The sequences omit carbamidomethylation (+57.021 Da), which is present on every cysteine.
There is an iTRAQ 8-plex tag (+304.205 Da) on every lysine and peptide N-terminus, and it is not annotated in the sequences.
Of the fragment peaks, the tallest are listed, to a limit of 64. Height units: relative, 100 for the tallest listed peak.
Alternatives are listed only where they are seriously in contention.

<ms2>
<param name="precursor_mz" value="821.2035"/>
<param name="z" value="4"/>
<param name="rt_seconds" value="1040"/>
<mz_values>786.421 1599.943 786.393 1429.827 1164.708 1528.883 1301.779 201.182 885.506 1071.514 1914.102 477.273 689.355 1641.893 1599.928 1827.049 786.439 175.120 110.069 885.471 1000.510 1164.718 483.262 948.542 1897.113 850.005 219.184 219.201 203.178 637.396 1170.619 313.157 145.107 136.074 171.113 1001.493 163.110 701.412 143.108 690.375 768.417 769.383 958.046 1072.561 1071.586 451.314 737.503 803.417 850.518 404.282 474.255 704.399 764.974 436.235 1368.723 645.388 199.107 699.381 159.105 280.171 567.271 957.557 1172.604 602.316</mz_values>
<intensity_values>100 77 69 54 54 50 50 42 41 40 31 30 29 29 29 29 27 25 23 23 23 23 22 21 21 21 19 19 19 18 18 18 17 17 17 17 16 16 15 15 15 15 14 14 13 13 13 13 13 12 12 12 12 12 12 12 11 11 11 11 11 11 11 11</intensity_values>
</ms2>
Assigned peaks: 175.12 y1, 602.32 y5, 689.36 y6, 786.42 y7, 885.47 y8, 1000.51 y9, 1170.62 y11, 1368.72 y13, 737.50 b1, 1164.72 b5, 1301.78 b6, 1429.83 b7, 1528.88 b8, 1599.94 b9, 850.01 b10^2, 1827.05 b11, 1914.10 b12, 957.56 b12^2, 769.38 y7-NH3, 948.54 b12-H2O^2, 171.11 int(VA), 199.11 int(PT), 110.07 H immonium
Matches:
1. KGELQHQVAVQSPTVADVPSQAVER - 0.99
Modified residues: only the fixed ones
Calculated mass: 3280.7989 Da
Protein match: Eukaryotic translation initiation factor 4G (Ahy_A06g029973, A0A445CUT3)
Protein's organism: Arachis hypogaea
Measured neutral mass: 3280.785 Da
Order not shown by the fragments: G2-Q5, P13-T14, V15-A16, Q21-E24

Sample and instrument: Sample organism: Arachis hypogaea. Sample conditions: run type: fraction series; material: shell; extract: high-pH reversed-phase peptide fraction; itraq channels: mixed treatment conditions. Peptides were produced with trypsin as the protease. MS instrument: TripleTOF 5600.